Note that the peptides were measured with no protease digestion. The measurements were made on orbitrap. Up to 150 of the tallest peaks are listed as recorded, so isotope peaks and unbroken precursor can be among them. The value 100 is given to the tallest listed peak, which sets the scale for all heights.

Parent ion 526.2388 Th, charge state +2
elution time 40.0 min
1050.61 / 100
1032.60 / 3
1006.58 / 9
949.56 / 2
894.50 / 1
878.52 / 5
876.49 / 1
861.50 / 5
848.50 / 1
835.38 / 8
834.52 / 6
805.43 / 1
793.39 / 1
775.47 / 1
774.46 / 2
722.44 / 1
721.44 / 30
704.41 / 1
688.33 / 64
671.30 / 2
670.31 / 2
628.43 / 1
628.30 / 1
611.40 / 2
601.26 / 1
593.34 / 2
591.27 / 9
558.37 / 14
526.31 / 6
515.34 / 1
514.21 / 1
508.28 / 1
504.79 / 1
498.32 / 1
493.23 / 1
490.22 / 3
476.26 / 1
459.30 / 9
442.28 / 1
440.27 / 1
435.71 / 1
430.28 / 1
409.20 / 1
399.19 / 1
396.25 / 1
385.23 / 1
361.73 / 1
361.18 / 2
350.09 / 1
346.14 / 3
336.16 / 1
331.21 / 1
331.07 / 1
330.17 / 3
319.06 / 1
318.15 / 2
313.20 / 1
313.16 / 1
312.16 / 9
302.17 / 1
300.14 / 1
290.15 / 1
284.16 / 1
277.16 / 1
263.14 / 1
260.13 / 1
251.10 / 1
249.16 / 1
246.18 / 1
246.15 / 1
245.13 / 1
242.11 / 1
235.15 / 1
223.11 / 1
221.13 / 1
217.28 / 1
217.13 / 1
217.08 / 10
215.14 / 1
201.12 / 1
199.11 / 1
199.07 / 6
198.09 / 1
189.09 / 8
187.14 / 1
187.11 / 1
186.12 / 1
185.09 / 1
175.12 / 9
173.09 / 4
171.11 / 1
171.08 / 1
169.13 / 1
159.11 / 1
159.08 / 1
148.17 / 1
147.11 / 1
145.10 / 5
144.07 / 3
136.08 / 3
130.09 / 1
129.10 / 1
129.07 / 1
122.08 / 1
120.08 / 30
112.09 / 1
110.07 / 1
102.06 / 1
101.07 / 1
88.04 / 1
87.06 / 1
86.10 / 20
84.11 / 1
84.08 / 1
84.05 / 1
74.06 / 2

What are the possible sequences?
{"DTFPTEADR": "99%"}

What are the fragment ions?
175.12  y1
290.15  y2
361.18  y3
490.22  y4
591.27  y5
688.33  y6
217.08  b2
670.31  y6-H2O
671.30  y6-NH3
199.07  b2-H2O
346.14  b3-H2O
88.04  a1
189.09  a2
336.16  a3
399.19  int(PTEA)
514.21  int(PTEAD)
74.06  imm T
84.05  imm E-H2O
102.06  imm E
112.09  imm R-NH3
120.08  imm F
Apparently also in the isolation window: TASYLIRAR/2 at m/z 525.81, with b2 173.09, y2 246.15, b3 260.13, y4 515.34, y5 628.43, b8 876.49, y7 878.52, y8 949.56